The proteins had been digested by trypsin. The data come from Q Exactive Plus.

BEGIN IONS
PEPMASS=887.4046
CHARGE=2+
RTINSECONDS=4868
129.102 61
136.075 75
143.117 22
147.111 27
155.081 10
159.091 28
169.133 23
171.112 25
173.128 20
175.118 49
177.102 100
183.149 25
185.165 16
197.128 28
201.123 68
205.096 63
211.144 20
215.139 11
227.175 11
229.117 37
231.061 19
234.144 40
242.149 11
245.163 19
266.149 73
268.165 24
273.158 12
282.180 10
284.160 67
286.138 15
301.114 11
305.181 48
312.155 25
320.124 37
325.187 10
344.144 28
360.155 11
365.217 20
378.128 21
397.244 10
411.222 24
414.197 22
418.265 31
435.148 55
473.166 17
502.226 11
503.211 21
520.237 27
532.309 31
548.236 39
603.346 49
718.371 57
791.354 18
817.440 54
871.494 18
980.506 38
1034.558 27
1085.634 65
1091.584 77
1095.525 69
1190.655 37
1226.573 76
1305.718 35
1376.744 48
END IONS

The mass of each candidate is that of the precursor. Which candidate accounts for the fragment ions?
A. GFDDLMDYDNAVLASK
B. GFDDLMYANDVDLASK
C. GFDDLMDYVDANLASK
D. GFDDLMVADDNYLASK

Answer: C, GFDDLMDYVDANLASK. Matched b and y ions stand at 12 for A, 10 for B, 15 for C and 10 for D.

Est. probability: 99%
Labelled peaks: y1-H2O = 129.102, immonium Y = 136.075, y1 = 147.111, a2 = 177.102, internal DL-CO = 201.123, b2 = 205.096, internal DL = 229.117, internal DD = 231.061, y2 = 234.144, internal VDA = 286.138, internal DAN = 301.114, y3 = 305.181, b3 = 320.124, internal DDL = 344.144, internal FDD = 378.128, internal DANL = 414.197, y4 = 418.265, b4 = 435.148, a5 = 520.237, y5 = 532.309, b5 = 548.236, y6 = 603.346, y7 = 718.371, y8 = 817.440, y9 = 980.506, y10 = 1095.525, y11 = 1226.573